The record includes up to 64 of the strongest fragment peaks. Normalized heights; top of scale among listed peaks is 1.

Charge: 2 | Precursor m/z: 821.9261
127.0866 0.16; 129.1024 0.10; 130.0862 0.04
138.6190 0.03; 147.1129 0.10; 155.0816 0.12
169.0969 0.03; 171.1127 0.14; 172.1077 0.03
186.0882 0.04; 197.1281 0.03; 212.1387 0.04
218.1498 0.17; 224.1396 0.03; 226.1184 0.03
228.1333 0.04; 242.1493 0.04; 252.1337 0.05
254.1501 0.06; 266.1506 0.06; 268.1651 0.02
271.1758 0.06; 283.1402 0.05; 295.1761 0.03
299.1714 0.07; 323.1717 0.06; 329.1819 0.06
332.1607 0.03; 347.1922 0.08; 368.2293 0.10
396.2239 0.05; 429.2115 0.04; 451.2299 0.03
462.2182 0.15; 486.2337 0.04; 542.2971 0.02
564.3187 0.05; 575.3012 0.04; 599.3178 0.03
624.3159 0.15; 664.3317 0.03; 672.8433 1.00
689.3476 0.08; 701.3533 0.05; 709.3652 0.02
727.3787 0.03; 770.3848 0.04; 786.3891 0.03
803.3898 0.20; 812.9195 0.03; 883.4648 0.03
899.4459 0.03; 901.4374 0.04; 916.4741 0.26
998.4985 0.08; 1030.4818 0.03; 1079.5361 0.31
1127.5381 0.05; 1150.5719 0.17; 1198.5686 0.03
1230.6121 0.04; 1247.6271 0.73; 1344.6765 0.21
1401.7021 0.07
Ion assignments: 127.0866 int(GP-CO), 129.1024 y1-H2O, 130.0862 y1-NH3, 147.1129 y1, 155.0816 int(GP), 169.0969 int(PA), 171.1127 b2, 186.0882 int(GAG), 218.1498 y2, 224.1396 b3-H2O, 226.1184 int(AGP), 228.1333 int(LN), 242.1493 b3, 252.1337 int(GPP), 266.1506 int(PPA), 271.1758 a4, 283.1402 int(GAGP), 299.1714 b4, 323.1717 int(AGPP), 329.1819 y3-H2O, 332.1607 int(PAY), 347.1922 y3, 368.2293 a5, 396.2239 b5, 429.2115 int(PPAY), 462.2182 y4, 542.2971 int(PPAYL), 564.3187 b7, 575.3012 y5, 624.3159 y11++, 664.3317 y12-NH3++, 672.8433 y12++, 689.3476 y6, 701.3533 y13++, 709.3652 b8-H2O, 727.3787 b8, 803.3898 y7, 812.9195 p-H2O++, 899.4459 y8-NH3, 916.4741 y8, 1079.5361 y9, 1150.5719 y10, 1247.6271 y11, 1344.6765 y12, 1401.7021 y13
Candidate sequences:
* LGAGPPAYLNNIDEAK (secure)
Modifications: none; Molecular formula: C73H115N19O24; Monoisotopic mass: 1641.8362 Da; Bond coverage: 14 of 15; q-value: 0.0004; Observed mass: 1641.838 Da

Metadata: The sample was taken from Pocillopora acuta. Recorded for this sample: material: whole larvae (pool of 10); time: planula larva. Enzyme: trypsin. Spectra were acquired by HCD fragmentation; the instrument was Q Exactive HF.